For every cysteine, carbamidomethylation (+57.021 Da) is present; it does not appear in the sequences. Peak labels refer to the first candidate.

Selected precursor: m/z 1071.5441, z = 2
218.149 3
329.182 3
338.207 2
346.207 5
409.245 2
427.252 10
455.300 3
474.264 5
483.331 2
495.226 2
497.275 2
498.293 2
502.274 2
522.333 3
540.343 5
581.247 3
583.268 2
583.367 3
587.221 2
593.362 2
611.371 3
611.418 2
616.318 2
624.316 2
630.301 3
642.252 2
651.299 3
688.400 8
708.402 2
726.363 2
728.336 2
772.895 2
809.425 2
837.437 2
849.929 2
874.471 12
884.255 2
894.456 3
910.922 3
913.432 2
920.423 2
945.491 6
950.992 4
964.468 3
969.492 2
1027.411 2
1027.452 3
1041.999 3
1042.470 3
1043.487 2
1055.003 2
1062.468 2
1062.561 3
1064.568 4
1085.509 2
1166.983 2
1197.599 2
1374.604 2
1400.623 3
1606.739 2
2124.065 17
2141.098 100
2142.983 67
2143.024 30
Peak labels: 874.471 (y8), 427.252 (b4), 688.400 (y6), 945.491 (y9), 474.264 (y4), 540.343 (b5), 346.207 (y3), 329.182 (y3-NH3), 1062.561 (prec-H2O++), 218.149 (y2), 611.371 (b6), 522.333 (b5-H2O), 338.207 (b3-H2O), 849.929 (y16-NH3++), 969.492 (b9), 409.245 (b4-H2O), 837.437 (b8-NH3), 708.402 (b7-NH3), 593.362 (b6-H2O), 1197.599 (b11)
Putative IDs:
1. ELIAIANEDDLAGETIQQAK (confidence 0.99)
PTMs: none; Elemental formula: C91H152N24O35; Theoretical neutral mass: 2141.0852 Da; Precursor error: -5.4 ppm; Share of listed intensity explained: 21%; Bonds covered: 10 of 19; Neutral mass: 2141.074 Da

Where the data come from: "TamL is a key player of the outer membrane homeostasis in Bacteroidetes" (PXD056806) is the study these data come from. The biological material was derived from Flavobacterium johnsoniae. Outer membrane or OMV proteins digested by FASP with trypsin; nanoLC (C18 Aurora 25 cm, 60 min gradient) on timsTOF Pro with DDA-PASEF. Recorded for this sample: medium: CYE medium. The proteins were cleaved with trypsin. Analysis was carried out on timsTOF Pro.